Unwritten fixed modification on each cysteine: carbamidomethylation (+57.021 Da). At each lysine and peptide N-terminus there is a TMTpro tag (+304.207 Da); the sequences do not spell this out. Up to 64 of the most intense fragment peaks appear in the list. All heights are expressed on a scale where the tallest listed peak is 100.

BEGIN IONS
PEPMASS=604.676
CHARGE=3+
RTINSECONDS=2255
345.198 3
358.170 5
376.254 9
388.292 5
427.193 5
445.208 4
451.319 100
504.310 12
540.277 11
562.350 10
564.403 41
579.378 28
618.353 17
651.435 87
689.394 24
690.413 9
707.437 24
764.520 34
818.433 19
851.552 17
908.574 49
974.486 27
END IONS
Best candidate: AQNAESSLQQK
Assignment confidence: very strong, 99%
Mods: only the fixed ones
Elemental formula: C64[13C]14H132N18[15N]4O26
Calculated monoisotopic mass: 1811.0034 Da
Share of listed intensity explained: 52%
Bond coverage: 8 of 10
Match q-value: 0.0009
From protein: RUN and FYVE domain-containing protein 1 (RUFY1, Q96T51)
Species: Homo sapiens
Observed mass: 1811.006 Da
Annotated peaks:
b1: 376.254
y1: 451.319
b2: 504.310
y2-NH3: 562.350
y2: 579.378
b3: 618.353
b4: 689.394
y3-NH3: 690.413
y3: 707.437
b5: 818.433
b7-H2O: 974.486

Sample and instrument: This one is from Homo sapiens. Sample conditions: run type: fraction series; extract: whole proteome (no phospho-enrichment); tmt channels: vehicle (DMSO) or ALK inhibitor (AL1), monoculture or coculture with fibroblasts, 4 replicates each; fraction: 12. Enzyme: trypsin. Instrument used: Q Exactive.